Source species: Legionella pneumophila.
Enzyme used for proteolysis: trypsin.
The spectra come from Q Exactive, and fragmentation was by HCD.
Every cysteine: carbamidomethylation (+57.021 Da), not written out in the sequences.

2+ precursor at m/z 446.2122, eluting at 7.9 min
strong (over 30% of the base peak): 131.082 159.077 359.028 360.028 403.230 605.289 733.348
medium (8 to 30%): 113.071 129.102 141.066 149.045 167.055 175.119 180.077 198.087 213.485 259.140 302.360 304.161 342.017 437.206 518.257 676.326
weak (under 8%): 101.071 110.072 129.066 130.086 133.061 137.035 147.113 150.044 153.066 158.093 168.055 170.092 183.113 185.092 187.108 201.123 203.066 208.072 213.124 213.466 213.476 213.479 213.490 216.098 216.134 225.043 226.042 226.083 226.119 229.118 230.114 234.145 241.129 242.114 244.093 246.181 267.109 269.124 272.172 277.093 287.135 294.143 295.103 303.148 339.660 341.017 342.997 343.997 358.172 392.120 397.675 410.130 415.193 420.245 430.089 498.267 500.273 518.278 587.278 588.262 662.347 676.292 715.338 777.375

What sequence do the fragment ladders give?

The precursor appears at m/z 446.2122 with charge 2+; its neutral mass is 890.410 Da.

y series, C-terminal end first, starting from the mass of water plus a proton (19.018):
y1 175.119: +156.101 = R
y2 304.161: +129.042 = E
y3 403.230: +99.069 = V
y4 518.257: +115.027 = D
y5 605.289: +87.032 = S
y6 676.326: +71.037 = A
y7 733.348: +57.022 = G
Last y ion to whole peptide (MH+): 158.07 = a gap, perhaps A + S, or G + T

b-ion ladder, read starting at the N-terminus, from a single proton (1.007):
b2 159.077: +158.070 = a gap, perhaps A + S, or G + T
b3 216.098: +57.021 = G
b4 287.135: +71.037 = A
b(n) 588.262: +301.127 = a stretch that the mass alone does not identify
Interval from the last b ion to the full peptide (MH+ less H2O): 285.14 = a gap, perhaps E + R, or V + W

That gives <gap 158.070>GASDVER; these steps do not settle the rest.

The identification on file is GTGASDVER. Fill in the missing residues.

158.070: GT, 158.069 by calculation
Whole peptide: calculated 890.409 Da, measured 890.410.

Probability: 0.99
Marked peaks: 101.071 (int GA-CO) | 129.066 (int GA) | 131.082 (a(2)) | 141.066 (b(2)-H2O) | 158.093 (y(1)-NH3) | 159.077 (b(2)) | 175.119 (y(1)) | 198.087 (b(3)-H2O) | 201.123 (int VE-CO) | 203.066 (int SD) | 216.098 (b(3)) | 229.118 (int VE) | 230.114 (int TGA) | 259.140 (a(4)) | 269.124 (b(4)-H2O) | 287.135 (b(4)) | 294.143 (y(5)-H2O++) | 303.148 (y(5)++) | 304.161 (y(2)) | 358.172 (y(7)-H2O++) | 403.230 (y(3)) | 437.206 (precursor-H2O++) | 518.257 (y(4)) | 587.278 (y(5)-H2O) | 588.262 (b(7)) | 605.289 (y(5)) | 676.326 (y(6)) | 715.338 (y(7)-H2O) | 733.348 (y(7))